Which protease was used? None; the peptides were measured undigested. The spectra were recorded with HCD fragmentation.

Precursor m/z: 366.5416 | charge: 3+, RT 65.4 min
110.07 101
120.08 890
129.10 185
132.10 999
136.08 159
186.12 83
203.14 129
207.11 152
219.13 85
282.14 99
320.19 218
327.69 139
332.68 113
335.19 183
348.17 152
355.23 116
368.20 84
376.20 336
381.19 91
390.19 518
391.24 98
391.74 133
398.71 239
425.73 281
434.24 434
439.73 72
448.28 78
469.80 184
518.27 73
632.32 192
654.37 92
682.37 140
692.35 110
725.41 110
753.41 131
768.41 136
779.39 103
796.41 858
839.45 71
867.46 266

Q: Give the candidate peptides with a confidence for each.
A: KRYSFNVAL
Certainty: very strong, 99%

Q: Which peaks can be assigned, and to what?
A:
* 132.10 = y1
* 120.08 = imm(F)
* 796.41 = b6
* 390.19 = b6-NH3++
* 398.71 = b6++
* 136.08 = imm(Y)
* 682.37 = b5
* 768.41 = a6
* 203.14 = y2
* 332.68 = b5-H2O++
* 779.39 = b6-NH3
* 654.37 = a5
* 518.27 = b4-NH3
* 439.73 = b7-NH3++

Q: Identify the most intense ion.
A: The identity of the m/z 132.10 peak is y1: the last residue (L), charge 1+.

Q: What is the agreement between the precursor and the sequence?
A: That is an error of 0.0 ppm, since the calculated m/z is 366.5416.